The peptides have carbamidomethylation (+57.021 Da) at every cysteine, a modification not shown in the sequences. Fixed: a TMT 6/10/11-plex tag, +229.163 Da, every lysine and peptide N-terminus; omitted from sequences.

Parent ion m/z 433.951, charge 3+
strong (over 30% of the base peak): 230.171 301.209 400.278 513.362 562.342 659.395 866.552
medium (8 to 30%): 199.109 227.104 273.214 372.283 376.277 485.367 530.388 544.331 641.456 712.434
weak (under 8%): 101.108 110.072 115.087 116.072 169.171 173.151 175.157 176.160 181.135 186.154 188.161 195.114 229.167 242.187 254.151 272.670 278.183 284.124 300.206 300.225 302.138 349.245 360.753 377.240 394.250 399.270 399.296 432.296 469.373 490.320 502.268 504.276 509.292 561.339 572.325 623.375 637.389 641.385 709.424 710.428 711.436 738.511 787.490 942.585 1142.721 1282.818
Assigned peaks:
y1 +K	376.277
y6	787.490
y6^2	394.250
b1 +A	301.209
b2 +V	400.278
b3 +I	513.362
a1	273.214
a2	372.283
a3	485.367
cleaved tag	230.171
Interpretation: AVIVSAPGK (confidence 0.75)

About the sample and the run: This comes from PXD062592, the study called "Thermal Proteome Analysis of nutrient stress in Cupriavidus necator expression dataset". Sampled organism(s): Cupriavidus necator H16. Sample conditions: strain: H16; material: cells. The sample was digested using trypsin. The data come from Q Exactive. Fragment m/z values are singly charged equivalents where a charge could be assigned, and as recorded otherwise.